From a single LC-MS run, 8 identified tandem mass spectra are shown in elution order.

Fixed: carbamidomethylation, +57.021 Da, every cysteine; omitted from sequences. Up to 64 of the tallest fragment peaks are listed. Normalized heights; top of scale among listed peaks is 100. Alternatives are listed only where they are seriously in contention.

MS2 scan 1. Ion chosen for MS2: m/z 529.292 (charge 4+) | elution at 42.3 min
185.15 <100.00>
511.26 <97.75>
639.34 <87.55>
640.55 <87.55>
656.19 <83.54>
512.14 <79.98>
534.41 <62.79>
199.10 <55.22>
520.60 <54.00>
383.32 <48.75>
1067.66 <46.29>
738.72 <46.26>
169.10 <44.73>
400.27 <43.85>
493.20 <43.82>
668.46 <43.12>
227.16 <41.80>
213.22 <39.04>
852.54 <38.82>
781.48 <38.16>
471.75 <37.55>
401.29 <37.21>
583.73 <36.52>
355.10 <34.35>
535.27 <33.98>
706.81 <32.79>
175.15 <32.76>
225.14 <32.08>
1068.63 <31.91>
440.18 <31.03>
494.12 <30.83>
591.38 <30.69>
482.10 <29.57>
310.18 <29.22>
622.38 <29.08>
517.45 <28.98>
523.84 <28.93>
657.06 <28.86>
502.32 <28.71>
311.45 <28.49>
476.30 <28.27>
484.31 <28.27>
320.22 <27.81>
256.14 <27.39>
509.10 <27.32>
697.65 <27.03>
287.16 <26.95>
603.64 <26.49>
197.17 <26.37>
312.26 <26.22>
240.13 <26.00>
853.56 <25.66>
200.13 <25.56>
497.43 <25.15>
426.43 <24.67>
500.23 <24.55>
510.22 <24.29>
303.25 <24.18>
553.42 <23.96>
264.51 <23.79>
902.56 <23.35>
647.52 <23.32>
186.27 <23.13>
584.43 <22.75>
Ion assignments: y1 +R at 175.15 | y2 +K at 303.25 | y3 +H at 440.18 | y4 +I at 553.42 | y5 +D at 668.46 | y6 +L at 781.48 | y7 +A at 852.54 | y9 +SQ at 1067.66 | y9^2 at 534.41 | y10^2 +V at 583.73 | y11^2 +L at 640.55 | y13^2 +PV at 738.72 | b2 +SH at 225.14 | b4 +SA at 383.32 | b5 +Q at 511.26 | b5^2 at 256.14 | b6 +Q at 639.34 | b6^2 at 320.22 | b18^3 at 647.52 | a2 at 197.17 | y7 isotope at 853.56 | y9 isotope at 1068.63
Ranked matches:
1. SHSAQQPVLVSQALDIHKR - almost certain, 99%
Monoisotopic mass: 2113.1392 Da
Share of listed intensity explained: 39%
Bonds covered: 14 of 18
Residues the ladder does not order: S1-H2, S3-A4, P7-V8, S11-Q12

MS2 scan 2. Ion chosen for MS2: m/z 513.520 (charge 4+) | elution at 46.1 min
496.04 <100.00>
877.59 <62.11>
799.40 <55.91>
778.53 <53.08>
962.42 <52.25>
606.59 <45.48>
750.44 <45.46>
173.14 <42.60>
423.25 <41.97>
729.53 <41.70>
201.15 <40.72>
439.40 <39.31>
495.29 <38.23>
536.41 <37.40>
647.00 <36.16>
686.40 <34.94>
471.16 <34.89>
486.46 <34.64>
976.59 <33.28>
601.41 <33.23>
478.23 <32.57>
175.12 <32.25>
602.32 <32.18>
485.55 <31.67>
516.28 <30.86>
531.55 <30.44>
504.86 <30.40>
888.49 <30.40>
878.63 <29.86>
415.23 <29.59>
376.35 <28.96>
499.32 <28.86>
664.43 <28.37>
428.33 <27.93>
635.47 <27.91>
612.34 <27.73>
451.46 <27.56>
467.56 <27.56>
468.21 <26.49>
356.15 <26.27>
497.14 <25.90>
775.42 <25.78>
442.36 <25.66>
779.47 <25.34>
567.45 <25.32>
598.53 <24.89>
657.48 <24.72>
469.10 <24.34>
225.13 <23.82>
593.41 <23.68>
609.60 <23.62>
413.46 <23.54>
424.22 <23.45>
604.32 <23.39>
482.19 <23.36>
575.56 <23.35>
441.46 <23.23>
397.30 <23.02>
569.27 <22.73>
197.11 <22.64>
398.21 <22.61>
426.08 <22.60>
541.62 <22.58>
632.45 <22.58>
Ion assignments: y3 +FEK at 423.25 | y4 +L at 536.41 | y5 +K at 664.43 | y6 +N at 778.53 | y7 +V at 877.59 | y7^2 at 439.40 | y8 +V at 976.59 | y17^3 at 647.00 | b2 +LS at 201.15 | b8^2 at 428.33 | b16^2 at 888.49 | a2 at 173.14 | y6 isotope at 779.47 | y7 isotope at 878.63
Ranked matches:
1. LSQSHSNTGYVVNKLFEK - almost certain, 99%
Monoisotopic mass: 2050.0484 Da
Share of listed intensity explained: 26%
Bonds covered: 10 of 17
Residues the ladder does not order: Q3-T8, G9-Y10, E17-K18

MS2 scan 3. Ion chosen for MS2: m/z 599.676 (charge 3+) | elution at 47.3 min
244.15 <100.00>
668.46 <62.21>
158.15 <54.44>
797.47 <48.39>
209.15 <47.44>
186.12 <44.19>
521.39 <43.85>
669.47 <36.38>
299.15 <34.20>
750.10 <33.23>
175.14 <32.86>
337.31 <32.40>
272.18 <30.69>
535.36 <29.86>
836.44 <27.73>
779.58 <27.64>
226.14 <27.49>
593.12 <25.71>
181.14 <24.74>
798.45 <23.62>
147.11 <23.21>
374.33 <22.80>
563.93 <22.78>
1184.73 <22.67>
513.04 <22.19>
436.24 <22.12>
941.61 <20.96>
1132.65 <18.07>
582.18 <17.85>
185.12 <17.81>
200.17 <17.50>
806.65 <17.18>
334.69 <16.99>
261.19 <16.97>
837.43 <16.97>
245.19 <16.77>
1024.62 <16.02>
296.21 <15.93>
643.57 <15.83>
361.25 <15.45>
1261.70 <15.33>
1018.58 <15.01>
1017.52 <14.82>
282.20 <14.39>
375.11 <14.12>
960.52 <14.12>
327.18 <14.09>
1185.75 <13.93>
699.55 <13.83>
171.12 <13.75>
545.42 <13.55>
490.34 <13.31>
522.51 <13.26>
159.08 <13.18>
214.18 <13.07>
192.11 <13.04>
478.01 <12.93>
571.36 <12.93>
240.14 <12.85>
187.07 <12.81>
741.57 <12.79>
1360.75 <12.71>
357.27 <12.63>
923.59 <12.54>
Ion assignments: y1 +K at 147.11 | y2 +P at 244.15 | y3 +I at 357.27 | y5 +TS at 545.42 | y11 at 1184.73 | y11^2 at 593.12 | y12^2 +T at 643.57 | y15^2 +AAA at 750.10 | y16^2 +L at 806.65 | b2 +NA at 186.12 | b3 +L at 299.15 | y2-H2O at 226.14 | y16-H2O^2 at 797.47 | b3-NH3 at 282.20 | b14-H2O^2 at 668.46 | a2 at 158.15 | y11 isotope at 1185.75
Ranked matches:
1. NALAAATPKETLATSIPK - highly likely, 90%
Monoisotopic mass: 1796.0044 Da
Share of listed intensity explained: 38%
Bonds covered: 8 of 17
Residues the ladder does not order: N1-A2, P8-A13, T14-S15

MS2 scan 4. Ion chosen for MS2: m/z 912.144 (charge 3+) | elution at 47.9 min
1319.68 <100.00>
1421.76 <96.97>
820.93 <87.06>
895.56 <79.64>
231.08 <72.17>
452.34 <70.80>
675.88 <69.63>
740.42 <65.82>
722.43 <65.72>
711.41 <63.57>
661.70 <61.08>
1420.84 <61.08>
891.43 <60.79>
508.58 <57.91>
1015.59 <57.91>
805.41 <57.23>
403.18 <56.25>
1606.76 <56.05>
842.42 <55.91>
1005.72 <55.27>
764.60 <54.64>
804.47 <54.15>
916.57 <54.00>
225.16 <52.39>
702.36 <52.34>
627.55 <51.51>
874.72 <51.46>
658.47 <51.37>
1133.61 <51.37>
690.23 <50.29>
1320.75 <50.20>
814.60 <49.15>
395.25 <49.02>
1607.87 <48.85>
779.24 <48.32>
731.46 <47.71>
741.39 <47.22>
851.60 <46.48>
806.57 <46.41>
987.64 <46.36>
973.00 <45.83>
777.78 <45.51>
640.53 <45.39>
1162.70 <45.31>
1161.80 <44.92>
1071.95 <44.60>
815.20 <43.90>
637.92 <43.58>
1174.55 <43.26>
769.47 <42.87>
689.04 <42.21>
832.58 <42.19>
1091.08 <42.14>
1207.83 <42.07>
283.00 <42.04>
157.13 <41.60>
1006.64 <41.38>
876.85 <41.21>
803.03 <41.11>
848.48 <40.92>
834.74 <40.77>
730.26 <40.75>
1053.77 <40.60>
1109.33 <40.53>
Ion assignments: y8 at 842.42 | y9 +Y at 1005.72 | y10 +Q at 1133.61 | y12 +GE at 1319.68 | y13 +T at 1420.84 | y15 +SV at 1606.76 | y22^2 at 1161.80 | b9 at 1015.59 | b9^2 at 508.58 | b19^2 at 1053.77 | y9 isotope at 1006.64 | y12 isotope at 1320.75 | y15 isotope at 1607.87
Ranked matches:
1. FKHSSTDVLLSVTGEQYGRPISGQK - highly likely, 90%
Monoisotopic mass: 2733.4086 Da
Share of listed intensity explained: 21%
Bonds covered: 9 of 24
Residues the ladder does not order: F1-H3, S4-L9, S11-V12, G14-E15, G18-R19, P20-K25

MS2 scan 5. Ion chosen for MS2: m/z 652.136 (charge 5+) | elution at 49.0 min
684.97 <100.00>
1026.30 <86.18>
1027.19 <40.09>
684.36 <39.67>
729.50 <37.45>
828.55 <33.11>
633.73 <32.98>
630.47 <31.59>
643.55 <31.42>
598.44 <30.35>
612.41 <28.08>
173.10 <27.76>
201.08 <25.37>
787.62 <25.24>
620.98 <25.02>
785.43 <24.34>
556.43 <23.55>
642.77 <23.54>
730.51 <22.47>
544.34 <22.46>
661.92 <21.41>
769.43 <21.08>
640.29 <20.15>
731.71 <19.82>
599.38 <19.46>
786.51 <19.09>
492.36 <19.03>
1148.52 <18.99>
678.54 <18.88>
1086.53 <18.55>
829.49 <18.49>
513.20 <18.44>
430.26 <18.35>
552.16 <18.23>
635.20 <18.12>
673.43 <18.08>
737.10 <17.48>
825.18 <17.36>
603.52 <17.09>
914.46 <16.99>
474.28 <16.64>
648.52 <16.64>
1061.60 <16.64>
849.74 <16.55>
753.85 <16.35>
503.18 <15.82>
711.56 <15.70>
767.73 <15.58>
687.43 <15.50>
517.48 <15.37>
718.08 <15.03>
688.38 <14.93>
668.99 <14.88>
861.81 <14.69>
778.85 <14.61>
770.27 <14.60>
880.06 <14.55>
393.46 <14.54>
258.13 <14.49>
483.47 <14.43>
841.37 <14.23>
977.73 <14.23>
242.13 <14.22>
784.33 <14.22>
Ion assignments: y5 at 517.48 | y6 +L at 630.47 | y7 +V at 729.50 | y8 +V at 828.55 | y9^2 +H at 483.47 | y10^2 +H at 552.16 | y14^2 at 787.62 | y18^2 at 977.73 | y19^2 +P at 1026.30 | y19^3 at 684.36 | b2 +LS at 201.08 | b7 at 687.43 | b25^3 at 914.46 | y6-H2O at 612.41 | y7-H2O at 711.56 | b6-H2O at 598.44 | b8-NH3 at 769.43 | a2 at 173.10 | y7 isotope at 730.51 | y8 isotope at 829.49
Ranked matches:
1. LSTGKEAVCFIPGEGHTLQEHHVVLVEGGR - highly likely, 90%
Monoisotopic mass: 3255.6459 Da
Share of listed intensity explained: 37%
Bonds covered: 11 of 29
Residues the ladder does not order: L1-S2, T3-A7, V8-I11, G13-H16, T17-E20, V26-R30

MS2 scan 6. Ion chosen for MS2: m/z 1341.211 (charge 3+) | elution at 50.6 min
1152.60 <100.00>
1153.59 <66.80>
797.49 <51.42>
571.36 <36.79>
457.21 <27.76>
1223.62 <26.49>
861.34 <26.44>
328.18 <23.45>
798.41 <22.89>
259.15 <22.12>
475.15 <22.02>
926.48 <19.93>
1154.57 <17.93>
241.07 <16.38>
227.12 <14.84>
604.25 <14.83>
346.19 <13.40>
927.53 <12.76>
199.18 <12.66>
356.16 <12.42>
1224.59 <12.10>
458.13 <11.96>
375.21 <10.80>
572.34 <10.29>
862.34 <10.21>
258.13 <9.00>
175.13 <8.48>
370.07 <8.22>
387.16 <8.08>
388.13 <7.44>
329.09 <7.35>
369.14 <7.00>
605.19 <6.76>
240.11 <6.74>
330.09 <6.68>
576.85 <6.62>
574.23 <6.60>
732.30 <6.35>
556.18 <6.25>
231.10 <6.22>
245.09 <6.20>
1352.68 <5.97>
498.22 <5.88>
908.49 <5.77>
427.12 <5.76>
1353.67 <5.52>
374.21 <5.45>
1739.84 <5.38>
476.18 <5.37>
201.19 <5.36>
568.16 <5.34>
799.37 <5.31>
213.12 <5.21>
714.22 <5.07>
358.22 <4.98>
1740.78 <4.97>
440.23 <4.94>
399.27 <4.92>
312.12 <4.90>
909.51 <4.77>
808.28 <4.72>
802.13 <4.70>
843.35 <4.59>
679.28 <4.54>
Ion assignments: y1 +R at 175.13 | y3 +AE at 375.21 | y5 +PV at 571.36 | y7 +PE at 797.49 | y7^2 at 399.27 | y8 +E at 926.48 | y10 +PE at 1152.60 | y10^2 at 576.85 | y11 +A at 1223.62 | y12 +E at 1352.68 | y15 +EEE at 1739.84 | b2 +[+42.0106]-SD at 245.09 | b3 +T at 346.19 | b4 +E at 475.15 | b5 +E at 604.25 | b6 +Q at 732.30 | b7 +E at 861.34 | y3-NH3 at 358.22 | y8-H2O at 908.49 | b2-H2O at 227.12 | b3-H2O at 328.18 | b4-H2O at 457.21 | b6-H2O at 714.22 | b7-H2O at 843.35 | b4 isotope at 476.18 | y5 isotope at 572.34 | b5 isotope at 605.19 | y7 isotope at 798.41 | b7 isotope at 862.34 | y8 isotope at 927.53 | y10 isotope at 1153.59 | y11 isotope at 1224.59 | y12 isotope at 1353.67 | y15 isotope at 1740.78
Ranked matches:
1. [+42.0106]-SDTEEQEYEEEQAEDEEAVEEEEAPEEPEPVAER - highly likely, 90%
Monoisotopic mass: 4020.6040 Da
Share of listed intensity explained: 72%
Bonds covered: 15 of 33
Residues the ladder does not order: S1-D2, Y8-V19, P25-E26, P28-E29, P30-V31, A32-E33

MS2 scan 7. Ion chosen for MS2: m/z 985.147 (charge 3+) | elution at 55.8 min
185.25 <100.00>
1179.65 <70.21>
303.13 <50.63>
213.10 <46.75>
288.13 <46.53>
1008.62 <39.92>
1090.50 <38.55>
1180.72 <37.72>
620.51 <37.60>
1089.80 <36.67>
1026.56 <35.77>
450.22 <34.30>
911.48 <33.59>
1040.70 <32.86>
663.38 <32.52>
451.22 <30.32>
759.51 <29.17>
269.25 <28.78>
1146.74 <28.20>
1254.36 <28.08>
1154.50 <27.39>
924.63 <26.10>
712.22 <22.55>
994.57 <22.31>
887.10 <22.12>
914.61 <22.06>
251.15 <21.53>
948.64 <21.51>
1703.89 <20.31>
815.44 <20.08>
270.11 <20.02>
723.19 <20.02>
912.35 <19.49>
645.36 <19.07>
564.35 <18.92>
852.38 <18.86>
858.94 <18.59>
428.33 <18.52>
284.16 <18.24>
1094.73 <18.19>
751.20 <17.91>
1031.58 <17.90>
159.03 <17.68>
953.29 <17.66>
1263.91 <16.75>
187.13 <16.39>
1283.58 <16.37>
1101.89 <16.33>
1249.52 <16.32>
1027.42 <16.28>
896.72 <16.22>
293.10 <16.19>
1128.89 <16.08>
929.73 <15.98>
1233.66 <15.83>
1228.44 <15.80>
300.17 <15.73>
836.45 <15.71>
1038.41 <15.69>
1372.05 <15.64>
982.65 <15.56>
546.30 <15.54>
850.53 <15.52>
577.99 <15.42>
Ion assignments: y3 +GVK at 303.13 | y4 +F at 450.22 | y6 +GL at 620.51 | y8 +YQ at 911.48 | y9 +D at 1026.56 | y10 +K at 1154.50 | y10^2 at 577.99 | y11 +E at 1283.58 | y14 +PYC at 1703.89 | y14^2 at 852.38 | y16^2 +GS at 924.63 | y19^2 +SKD at 1089.80 | y24^3 at 914.61 | b2 +VL at 213.10 | b6 at 663.38 | y5-NH3 at 546.30 | y15-H2O^2 at 887.10 | b6-H2O at 645.36 | b12-NH3 at 1233.66 | a2 at 185.25 | y8 isotope at 912.35 | y9 isotope at 1027.42
Ranked matches:
1. VLTGEYISKDGSPYCEKDYQGLFGVK - highly likely, 90%
Monoisotopic mass: 2952.4215 Da
Share of listed intensity explained: 41%
Bonds covered: 12 of 25
Residues the ladder does not order: V1-L2, T3-Y6, S8-D10, G11-S12, P13-C15, Y19-Q20, G21-L22, G24-K26

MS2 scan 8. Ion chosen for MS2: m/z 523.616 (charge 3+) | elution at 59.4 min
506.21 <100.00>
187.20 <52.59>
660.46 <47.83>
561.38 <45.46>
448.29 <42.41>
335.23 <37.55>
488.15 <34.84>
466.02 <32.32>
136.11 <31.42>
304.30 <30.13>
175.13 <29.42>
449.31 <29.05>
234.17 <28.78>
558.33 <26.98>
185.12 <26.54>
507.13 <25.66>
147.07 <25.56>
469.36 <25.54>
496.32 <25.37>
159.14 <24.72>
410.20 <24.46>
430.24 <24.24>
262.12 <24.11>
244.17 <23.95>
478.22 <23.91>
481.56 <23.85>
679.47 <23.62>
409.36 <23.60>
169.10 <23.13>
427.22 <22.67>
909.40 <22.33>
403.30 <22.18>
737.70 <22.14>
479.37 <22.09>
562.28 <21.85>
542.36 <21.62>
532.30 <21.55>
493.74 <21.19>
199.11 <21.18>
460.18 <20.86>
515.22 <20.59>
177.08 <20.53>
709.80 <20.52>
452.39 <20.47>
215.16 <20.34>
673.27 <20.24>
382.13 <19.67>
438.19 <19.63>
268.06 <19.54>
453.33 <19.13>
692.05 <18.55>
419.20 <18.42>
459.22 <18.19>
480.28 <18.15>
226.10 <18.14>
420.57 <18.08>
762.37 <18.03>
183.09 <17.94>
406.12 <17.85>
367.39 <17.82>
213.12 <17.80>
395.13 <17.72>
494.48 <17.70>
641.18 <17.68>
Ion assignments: y1 +K at 147.07 | y2 +S at 234.17 | y3 +T at 335.23 | y4 +L at 448.29 | y5 +I at 561.38 | y6 +V at 660.46 | y9^2 +FGF at 506.21 | b5 at 558.33 | b7 +FG at 762.37 | b8 +F at 909.40 | y4-H2O at 430.24 | y5 isotope at 562.28
Ranked matches:
1. KENEGFGFVILTSK - almost certain, 99%
Monoisotopic mass: 1567.8246 Da
Share of listed intensity explained: 27%
Bonds covered: 8 of 13
Residues the ladder does not order: K1-G5, F6-G7

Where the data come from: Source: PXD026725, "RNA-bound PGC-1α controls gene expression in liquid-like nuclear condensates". The sample comes from Mus musculus. C2C12 myotube nuclear extracts incubated with His-tagged PGC-1α CTD (or no bait), RNase A or RNasin pretreatment; His pull-down, TCA precipitation, trypsin digest, C18 cleanup; nanoLC-MS/MS DDA on Orbitrap Fusion Lumos; Progenesis export. Protein cleavage by trypsin. MS2 resolution: low (0.5 m/z tolerance).